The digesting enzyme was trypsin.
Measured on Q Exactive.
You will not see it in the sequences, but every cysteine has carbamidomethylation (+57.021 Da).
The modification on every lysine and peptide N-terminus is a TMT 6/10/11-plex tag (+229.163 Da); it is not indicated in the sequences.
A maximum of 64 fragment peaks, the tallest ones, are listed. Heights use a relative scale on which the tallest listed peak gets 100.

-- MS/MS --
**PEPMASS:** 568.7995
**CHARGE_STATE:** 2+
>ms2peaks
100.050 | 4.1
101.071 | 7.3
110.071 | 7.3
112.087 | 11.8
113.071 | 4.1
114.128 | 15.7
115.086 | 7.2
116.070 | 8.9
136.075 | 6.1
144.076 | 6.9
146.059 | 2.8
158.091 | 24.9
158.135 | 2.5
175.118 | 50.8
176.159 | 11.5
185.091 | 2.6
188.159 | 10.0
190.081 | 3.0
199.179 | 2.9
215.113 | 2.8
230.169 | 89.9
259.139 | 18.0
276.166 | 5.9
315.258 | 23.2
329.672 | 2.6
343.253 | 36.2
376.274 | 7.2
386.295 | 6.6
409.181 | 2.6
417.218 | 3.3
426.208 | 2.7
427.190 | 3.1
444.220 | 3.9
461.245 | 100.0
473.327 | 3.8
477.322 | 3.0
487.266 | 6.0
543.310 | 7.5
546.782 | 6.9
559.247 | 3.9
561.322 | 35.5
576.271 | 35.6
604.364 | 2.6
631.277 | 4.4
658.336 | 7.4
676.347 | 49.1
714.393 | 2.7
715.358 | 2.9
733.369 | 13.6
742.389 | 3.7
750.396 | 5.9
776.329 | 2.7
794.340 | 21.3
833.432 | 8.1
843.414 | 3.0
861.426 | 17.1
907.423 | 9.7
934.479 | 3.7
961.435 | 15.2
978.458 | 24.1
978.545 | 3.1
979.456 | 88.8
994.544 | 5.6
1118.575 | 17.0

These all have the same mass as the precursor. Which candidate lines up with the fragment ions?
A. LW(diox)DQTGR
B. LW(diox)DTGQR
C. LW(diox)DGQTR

Candidate C. Tally of matched b and y ions: 7 for A, 7 for B and 10 for C.

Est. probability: 90%
Marked peaks: y1 175.118, y2 276.166, y4 461.245, y5 576.271, y6 794.340, b1 343.253, b2 561.322, b3 676.347, b4 733.369, b5 861.426, y1-NH3 158.091, y2-NH3 259.139, y4-NH3 444.220, y5-NH3 559.247, y6-H2O 776.329, b2-H2O 543.310, b3-H2O 658.336, b4-H2O 715.358, b5-H2O 843.414, a1 315.258, a5 833.432, immonium Q 101.071, immonium R-NH3 112.087, whole tag 230.169